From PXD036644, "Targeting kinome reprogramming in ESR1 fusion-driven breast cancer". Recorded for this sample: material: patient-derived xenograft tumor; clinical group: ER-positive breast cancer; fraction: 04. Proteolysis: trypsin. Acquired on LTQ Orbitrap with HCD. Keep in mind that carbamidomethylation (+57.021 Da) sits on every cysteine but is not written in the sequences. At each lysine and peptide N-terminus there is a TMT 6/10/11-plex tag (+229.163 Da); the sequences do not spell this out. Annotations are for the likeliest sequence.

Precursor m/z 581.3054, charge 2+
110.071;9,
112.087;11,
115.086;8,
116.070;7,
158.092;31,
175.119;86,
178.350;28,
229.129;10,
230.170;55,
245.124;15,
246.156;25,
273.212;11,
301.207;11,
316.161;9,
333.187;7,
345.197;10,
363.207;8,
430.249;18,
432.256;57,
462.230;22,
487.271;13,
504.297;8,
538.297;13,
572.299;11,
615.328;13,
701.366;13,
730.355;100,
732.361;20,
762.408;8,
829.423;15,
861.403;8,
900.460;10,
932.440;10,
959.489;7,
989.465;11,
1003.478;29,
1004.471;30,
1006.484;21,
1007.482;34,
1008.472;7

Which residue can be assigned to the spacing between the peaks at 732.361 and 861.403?
Measured gap 129.042 versus residue mass 129.043: a match to glutamate (E).

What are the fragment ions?
175.119: y1, 333.187: y3, 432.256: y4, 732.361: y7, 861.403: y8, 301.207: b1, 430.249: b2, 487.271: b3, 615.328: b4, 730.355: b5, 829.423: b6, 900.460: b7, 158.092: y1-NH3, 245.124: y2-NH3, 316.161: y3-NH3, 273.212: a1, 572.299: parent-H2O++, 112.087: R-NH3 immonium, 230.170: intact tag

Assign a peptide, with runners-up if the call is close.
AEGQDVASR
Match confidence: 0.99
Also possible: none found

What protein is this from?
F-box/WD repeat-containing protein 8 (FBXW8, Q8N3Y1, Homo sapiens), residues 74 to 82.

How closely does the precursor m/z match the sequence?
With a calculated m/z of 581.3067, the error comes to -2.2 ppm.